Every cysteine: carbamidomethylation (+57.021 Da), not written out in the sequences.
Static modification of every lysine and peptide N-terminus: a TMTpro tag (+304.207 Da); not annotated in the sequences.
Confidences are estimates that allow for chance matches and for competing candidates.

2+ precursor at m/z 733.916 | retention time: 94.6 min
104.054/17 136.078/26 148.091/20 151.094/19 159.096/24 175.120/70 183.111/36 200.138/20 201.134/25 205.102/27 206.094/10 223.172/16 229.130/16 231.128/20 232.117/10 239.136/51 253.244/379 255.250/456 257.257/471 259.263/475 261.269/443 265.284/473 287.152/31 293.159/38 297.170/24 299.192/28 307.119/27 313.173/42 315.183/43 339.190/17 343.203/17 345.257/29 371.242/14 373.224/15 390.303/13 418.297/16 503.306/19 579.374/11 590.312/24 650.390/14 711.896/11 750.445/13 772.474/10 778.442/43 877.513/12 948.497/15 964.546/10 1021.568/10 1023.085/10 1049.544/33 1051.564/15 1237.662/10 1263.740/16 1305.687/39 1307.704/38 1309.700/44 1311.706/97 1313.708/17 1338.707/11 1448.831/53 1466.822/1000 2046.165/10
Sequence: LTMQVSSLQR
Confidence in the match: 0.90
Molecular formula: C56[13C]7H112N16[15N]2O19S
Monoisotopic mass: 1465.8247 Da
Cleavages seen: 8 of 9
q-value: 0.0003
Observed mass: 1465.817 Da
Peak labels: y1+ at 175.120; y8+ at 948.497; y9+ at 1049.544; b1+ at 418.297; b3+ at 650.390; b4+ at 778.442; b5+ at 877.513; b6+ at 964.546; b7+ at 1051.564; y5-NH3++ at 287.152; a1+ at 390.303; Imm-M at 104.054

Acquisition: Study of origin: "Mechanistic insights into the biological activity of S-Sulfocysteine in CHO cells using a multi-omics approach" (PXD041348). Sample source (organism): Cricetulus griseus. Sample conditions: run type: fraction series; strain: CHO-K1 GS; material: cells; extract: tryptic peptides, high pH reversed-phase fraction; fraction: fraction 4. Protein digestion was performed with trypsin. Analysis was carried out on timsTOF Pro.